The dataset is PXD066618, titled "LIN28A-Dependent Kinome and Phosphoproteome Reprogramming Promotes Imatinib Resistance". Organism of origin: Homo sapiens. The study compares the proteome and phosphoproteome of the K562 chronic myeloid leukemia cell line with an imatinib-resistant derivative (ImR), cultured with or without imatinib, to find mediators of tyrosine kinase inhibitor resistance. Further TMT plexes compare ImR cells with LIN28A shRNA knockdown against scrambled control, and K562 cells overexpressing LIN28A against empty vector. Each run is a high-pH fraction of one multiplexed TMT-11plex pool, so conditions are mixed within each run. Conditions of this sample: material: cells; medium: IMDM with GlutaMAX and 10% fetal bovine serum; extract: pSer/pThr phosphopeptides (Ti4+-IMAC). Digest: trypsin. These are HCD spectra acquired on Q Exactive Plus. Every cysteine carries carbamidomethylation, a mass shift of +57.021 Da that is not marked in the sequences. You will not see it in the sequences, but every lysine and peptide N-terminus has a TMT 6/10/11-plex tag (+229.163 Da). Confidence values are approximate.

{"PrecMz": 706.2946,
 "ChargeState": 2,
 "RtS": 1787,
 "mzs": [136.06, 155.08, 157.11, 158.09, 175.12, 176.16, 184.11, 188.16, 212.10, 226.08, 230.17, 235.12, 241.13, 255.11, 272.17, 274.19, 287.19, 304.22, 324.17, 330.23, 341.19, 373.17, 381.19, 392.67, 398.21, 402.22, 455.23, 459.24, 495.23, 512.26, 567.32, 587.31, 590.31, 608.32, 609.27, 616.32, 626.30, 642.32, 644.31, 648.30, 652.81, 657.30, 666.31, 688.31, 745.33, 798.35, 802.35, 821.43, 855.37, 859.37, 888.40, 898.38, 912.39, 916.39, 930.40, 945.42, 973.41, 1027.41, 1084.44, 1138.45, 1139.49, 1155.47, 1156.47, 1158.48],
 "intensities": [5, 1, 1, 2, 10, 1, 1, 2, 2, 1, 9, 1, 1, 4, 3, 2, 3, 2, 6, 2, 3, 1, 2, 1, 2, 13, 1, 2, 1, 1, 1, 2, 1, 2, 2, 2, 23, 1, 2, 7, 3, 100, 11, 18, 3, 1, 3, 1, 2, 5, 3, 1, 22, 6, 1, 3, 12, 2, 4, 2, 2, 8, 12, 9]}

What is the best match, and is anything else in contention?
GDGGGDGGGGGPS[Phospho]R
Match probability: 99%
Alternative assignments: n/a

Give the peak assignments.
175.12,y1
287.19,b1
402.22,b2
459.24,b3
688.31,b6
745.33,b7
802.35,b8
859.37,b9
916.39,b10
973.41,b11
157.11,y1-H2O
158.09,y1-NH3
341.19,y3-H3PO4
398.21,y4-H3PO4
455.23,y5-H3PO4
512.26,y6-H3PO4
626.30,y8-H3PO4
798.35,y10-H3PO4
855.37,y11-H3PO4
912.39,y12-H3PO4
1027.41,y13-H3PO4
898.38,b10-H2O
1139.49,b13-H3PO4
888.40,a10
945.42,a11
657.30,prec-H3PO4 2+
155.08,internal GP
212.10,internal GGP
230.17,tag ion

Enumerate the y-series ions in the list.
y1.

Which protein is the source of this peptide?
Ubiquitin carboxyl-terminal hydrolase 24 (USP24, Q9UPU5), residues 72 to 85.

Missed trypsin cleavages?
None present.